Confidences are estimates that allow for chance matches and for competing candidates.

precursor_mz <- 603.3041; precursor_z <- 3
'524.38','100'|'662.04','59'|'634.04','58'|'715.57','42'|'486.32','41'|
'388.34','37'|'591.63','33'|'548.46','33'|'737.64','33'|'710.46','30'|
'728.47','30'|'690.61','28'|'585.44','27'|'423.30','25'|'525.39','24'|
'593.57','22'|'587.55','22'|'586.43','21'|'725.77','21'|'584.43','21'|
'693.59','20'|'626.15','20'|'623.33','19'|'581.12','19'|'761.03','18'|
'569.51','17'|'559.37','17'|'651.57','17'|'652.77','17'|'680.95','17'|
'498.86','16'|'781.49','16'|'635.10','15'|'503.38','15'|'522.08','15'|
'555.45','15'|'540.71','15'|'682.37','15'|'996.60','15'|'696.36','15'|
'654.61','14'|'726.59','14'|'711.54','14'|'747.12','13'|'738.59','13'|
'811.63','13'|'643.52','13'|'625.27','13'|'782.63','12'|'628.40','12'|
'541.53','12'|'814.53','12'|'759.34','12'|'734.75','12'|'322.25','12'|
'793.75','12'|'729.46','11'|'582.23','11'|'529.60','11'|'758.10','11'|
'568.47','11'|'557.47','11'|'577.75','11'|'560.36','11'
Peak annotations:
322.25: y(2)
423.30: y(3)
486.32: b(5)
524.38: y(4)
525.39: y(4) M+1
634.04: b(13)-H2O 2+
662.04: y(12) 2+
693.59: b(14) 2+
710.46: b(7)-H2O
711.54: b(7)-H2O M+1
728.47: b(7)
729.46: b(7) M+1
747.12: y(14) 2+
811.63: y(15) 2+
Sequence: GEEGILEGVEASITTFR, very likely, 90%
Chemical formula: C78H126N20O29; Calculated monoisotopic mass: 1806.9000 Da; Measured neutral mass: 1806.890 Da; Stretches of unproven order: G1-E2, G4-I5, L6-E7, G8-I13, F16-R17

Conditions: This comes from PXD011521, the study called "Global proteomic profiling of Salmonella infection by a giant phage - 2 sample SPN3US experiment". The enzyme used for digestion was trypsin. Data acquired on LTQ Orbitrap Velos. The fragment scans are low resolution (about ±0.5 m/z).